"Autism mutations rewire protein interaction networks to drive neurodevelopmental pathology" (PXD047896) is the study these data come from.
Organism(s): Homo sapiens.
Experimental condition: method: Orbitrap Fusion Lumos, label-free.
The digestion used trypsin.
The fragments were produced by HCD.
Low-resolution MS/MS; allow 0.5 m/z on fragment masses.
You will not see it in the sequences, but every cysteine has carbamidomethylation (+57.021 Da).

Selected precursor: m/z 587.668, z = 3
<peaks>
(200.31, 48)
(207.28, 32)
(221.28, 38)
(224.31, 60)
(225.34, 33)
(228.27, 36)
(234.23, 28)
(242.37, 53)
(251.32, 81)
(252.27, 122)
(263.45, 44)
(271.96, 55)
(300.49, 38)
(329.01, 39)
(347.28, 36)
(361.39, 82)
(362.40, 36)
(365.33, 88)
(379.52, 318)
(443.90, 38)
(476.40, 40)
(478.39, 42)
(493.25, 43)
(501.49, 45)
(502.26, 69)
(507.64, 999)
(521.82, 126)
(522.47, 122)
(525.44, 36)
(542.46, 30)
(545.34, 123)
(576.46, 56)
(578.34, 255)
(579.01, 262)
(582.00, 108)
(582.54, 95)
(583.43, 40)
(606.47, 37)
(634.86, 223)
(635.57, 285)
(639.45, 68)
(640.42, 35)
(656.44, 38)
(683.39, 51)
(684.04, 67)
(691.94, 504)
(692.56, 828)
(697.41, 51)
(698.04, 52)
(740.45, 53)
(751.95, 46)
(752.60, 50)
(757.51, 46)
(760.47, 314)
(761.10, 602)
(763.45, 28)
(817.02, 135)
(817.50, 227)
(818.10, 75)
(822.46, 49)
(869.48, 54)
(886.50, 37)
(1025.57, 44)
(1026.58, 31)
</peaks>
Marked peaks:
- 542.46: y5
- 656.44: y7 +GG
- 757.51: y8 +T
- 379.52: y8^2
- 886.50: y9 +E
- 443.90: y9^2
- 521.82: y11^2 +GV
- 634.86: y13^2 +IL
- 691.94: y14^2 +N
- 760.47: y15^2 +H
- 507.64: y15^3
- 817.02: y16^2 +L
- 242.37: b2 +KL
- 606.47: b5 +HNI
- 578.34: y12^2 or a5
Suggested sequence: KLHNILGVETGGPGGRR
Reliability: near certain, 99%
Elemental formula: C75H129N27O22
Intensity explained: 40%
Protein's organism: Homo sapiens
Residues whose order the peaks leave open: G7-V8, P13-R17